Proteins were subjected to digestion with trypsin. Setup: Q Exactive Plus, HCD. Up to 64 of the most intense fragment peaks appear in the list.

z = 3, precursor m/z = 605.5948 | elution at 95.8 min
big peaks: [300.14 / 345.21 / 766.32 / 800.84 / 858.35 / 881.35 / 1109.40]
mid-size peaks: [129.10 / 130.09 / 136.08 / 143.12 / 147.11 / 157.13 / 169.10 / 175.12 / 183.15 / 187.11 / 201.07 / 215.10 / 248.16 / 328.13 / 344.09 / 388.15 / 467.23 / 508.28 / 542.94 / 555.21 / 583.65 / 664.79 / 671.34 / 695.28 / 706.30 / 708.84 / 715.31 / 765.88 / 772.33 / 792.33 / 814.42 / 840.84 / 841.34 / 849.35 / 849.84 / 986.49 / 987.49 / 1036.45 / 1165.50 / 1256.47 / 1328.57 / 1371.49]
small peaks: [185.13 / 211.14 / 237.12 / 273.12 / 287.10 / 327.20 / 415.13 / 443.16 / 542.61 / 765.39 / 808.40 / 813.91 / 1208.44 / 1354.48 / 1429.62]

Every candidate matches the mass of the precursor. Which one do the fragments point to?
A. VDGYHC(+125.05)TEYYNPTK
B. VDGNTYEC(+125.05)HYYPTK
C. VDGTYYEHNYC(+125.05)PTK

Candidate B. Matched b and y ions by option: 7 for A, 16 for B and 7 for C.

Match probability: 99%
Annotated peaks: 147.11 y1; 248.16 y2; 345.21 y3; 508.28 y4; 671.34 y5; 808.40 y6; 1036.45 y7; 1165.50 y8; 1328.57 y9; 664.79 y9²⁺; 1429.62 y10; 715.31 y10²⁺; 772.33 y11²⁺; 800.84 y12²⁺; 858.35 y13²⁺; 215.10 b2; 129.10 y1-H2O; 130.09 y1-NH3; 327.20 y3-H2O; 706.30 y10-H2O²⁺; 792.33 y12-NH3²⁺; 849.35 y13-H2O²⁺; 849.84 y13-NH3²⁺; 187.11 a2; 273.12 GNT internal; 287.10 DGN internal; 388.15 DGNT internal; 136.08 immonium Y
Apparently also in the isolation window: VC(+125.05)DAC(+125.05)YER (2+, m/z 604.74): 175.12 y1; 328.13 b2; 443.16 b3; 467.23 y3; 695.28 y4; 766.32 y5; 881.35 y6; 1109.40 y7